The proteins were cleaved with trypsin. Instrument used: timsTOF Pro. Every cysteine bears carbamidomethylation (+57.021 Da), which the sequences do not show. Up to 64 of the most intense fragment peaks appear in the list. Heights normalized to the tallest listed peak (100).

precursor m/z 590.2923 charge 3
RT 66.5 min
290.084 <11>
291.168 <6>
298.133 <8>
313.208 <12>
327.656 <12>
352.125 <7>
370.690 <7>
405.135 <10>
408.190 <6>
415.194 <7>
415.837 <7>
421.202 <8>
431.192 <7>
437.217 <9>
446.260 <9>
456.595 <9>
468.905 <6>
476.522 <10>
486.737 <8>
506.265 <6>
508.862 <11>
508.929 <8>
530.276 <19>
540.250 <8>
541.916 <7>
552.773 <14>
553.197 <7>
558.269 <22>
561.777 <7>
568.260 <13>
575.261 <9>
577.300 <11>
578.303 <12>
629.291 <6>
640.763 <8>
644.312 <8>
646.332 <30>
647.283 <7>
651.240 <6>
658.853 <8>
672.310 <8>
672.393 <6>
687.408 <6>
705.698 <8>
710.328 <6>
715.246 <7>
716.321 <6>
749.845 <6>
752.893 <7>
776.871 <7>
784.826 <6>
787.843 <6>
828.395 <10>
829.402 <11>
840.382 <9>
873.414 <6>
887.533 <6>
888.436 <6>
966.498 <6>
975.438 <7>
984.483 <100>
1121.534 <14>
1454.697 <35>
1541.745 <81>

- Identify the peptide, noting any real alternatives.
  LNSYGLHPFYMGLEK (0.99)

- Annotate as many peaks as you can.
  370.690 y6(2+) | 408.190 PFY internal | 431.192 MGLE internal | 446.260 y4 | 577.300 y5 | 646.332 y11(2+) | 828.395 y14(2+) | 984.483 y8 | 1121.534 y9 | 1454.697 y12 | 1541.745 y13

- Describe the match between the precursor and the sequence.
  Compared with the calculated m/z (590.2958), the error amounts to -5.8 ppm.

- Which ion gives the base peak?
  What appears at m/z 984.483 is y8, namely the last 8 residues (PFYMGLEK), charge 1+.

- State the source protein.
  alpha-glucosidase (LOC113068422, A0A6P6MKX0, Carassius auratus), residues 1121 to 1135 (other genes whose proteins hold it: 11).